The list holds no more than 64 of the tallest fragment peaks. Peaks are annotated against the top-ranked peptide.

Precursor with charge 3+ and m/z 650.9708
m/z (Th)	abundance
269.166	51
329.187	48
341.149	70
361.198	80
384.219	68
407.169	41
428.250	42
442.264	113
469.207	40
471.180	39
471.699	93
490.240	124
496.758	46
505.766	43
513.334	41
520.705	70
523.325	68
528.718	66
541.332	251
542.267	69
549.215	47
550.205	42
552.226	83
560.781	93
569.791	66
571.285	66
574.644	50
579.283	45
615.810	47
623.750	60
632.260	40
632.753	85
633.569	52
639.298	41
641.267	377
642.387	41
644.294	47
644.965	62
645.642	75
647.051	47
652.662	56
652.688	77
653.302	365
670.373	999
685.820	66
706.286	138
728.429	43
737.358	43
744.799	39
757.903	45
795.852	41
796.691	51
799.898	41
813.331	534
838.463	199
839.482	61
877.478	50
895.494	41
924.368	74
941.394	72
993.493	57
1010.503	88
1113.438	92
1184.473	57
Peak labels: 361.198 y2 +WR; 490.240 y3 +E; 653.302 y4 +Y; 813.331 y5 +C[+57.0215]; 407.169 y5++; 941.394 y6 +Q; 528.718 y7++ +D; 1113.438 y8 +G; 1184.473 y9 +A; 641.267 y10++ +P; 329.187 b3 +KAE; 442.264 b4 +I; 541.332 b5 +V; 670.373 b6 +E; 384.219 b7++ +P; 838.463 b8 +A; 895.494 b9 +G; 1010.503 b10 +D; 505.766 b10++; 569.791 b11++ +Q; 795.852 b14++ +C[+57.0215]YE; 924.368 y6-NH3; 632.260 y10-H2O++; 632.753 y10-NH3++; 523.325 b5-H2O; 877.478 b9-H2O; 993.493 b10-NH3; 496.758 b10-H2O++; 560.781 b11-H2O++; 513.334 a5; 644.965 prec-H2O+++
Match: KAEIVEPAGDQC[+57.0215]YEWR [confident]
Elemental formula: C85H127N23O28S
Calculated monoisotopic mass: 1949.8942 Da
Precursor mass error: -1.8 ppm
Intensity explained: 70%
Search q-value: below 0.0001
Precursor neutral mass: 1949.891 Da

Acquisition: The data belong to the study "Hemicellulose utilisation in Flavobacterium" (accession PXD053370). Origin (species): Flavobacterium sp. F52. Recorded for this sample: strain: DSM2064 (UW101); material: whole cells; medium: minimal A medium with xyloglucan. Enzymatic digestion was performed using trypsin. Measured on Orbitrap Fusion.